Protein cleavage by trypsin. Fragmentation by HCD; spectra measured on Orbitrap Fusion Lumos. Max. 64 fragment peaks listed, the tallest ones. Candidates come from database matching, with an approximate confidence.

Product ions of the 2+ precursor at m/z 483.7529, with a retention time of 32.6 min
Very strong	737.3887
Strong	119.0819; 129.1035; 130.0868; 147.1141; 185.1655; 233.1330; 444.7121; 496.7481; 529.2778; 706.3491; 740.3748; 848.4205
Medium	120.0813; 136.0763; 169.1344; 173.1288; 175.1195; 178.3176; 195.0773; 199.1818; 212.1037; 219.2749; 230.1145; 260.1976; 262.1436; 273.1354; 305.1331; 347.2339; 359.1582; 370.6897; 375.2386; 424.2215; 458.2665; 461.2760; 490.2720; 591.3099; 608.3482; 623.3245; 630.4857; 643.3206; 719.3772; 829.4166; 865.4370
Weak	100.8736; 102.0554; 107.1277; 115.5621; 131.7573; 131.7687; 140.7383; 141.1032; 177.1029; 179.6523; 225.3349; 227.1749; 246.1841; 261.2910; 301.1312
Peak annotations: y1+ +K = 147.1141, y2+ +L = 260.1976, y3+ +S = 347.2339, y4+ +N = 461.2760, y5+ +F = 608.3482, y6+ +E = 737.3887, y7+ +Q = 865.4370, b2+ +TQ = 230.1145, b3+ +E = 359.1582, y1-H2O+ = 129.1035, y1-NH3+ = 130.0868, y5-NH3+ = 591.3099, y6-H2O+ = 719.3772, y7-NH3+ = 848.4205, y7-H2O++ = 424.2215, b2-H2O+ = 212.1037, imm(E) = 102.0554, imm(F) = 120.0813
Peptide call: TQEFNSLK [very strong]
Chemical formula: C42H67N11O15
Theoretical neutral mass: 965.4818 Da
Precursor error: +9.8 ppm
Bond coverage: 7 of 7
Order not shown by the fragments: none